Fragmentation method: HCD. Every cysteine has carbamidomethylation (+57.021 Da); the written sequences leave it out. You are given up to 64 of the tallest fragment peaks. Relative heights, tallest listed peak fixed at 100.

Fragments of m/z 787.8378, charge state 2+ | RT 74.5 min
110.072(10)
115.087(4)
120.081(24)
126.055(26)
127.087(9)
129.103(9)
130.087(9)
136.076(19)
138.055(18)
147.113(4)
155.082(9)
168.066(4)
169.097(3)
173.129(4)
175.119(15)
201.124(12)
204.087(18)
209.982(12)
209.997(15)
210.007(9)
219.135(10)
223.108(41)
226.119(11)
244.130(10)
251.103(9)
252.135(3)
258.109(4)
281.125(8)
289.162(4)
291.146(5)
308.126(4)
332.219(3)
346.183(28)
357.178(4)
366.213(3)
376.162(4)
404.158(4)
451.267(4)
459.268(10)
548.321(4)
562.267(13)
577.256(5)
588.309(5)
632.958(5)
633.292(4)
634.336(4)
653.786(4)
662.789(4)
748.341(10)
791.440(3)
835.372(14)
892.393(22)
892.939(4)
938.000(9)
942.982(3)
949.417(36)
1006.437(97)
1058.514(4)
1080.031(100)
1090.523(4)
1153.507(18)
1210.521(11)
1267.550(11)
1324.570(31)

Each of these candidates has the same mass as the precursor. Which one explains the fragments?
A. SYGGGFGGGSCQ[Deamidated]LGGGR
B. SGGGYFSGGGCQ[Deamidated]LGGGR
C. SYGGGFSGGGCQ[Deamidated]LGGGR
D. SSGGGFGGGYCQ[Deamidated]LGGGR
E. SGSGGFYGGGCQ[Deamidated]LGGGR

A fits best.

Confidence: firm, 99%
Peak annotations: 120.081 [imm F], 136.076 [imm Y], 175.119 [y1], 223.108 [a2], 251.103 [b2], 289.162 [y3], 308.126 [b3], 346.183 [y4], 357.178 [int Q[Deamidated]LGG], 404.158 [b5-H2O], 459.268 [y5], 577.256 [y12 2+], 588.309 [y6], 653.786 [y15-H2O 2+], 662.789 [y15 2+], 748.341 [y7], 835.372 [y8], 892.393 [y9], 949.417 [y10], 1006.437 [y11], 1153.507 [y12], 1210.521 [y13], 1267.550 [y14], 1324.570 [y15]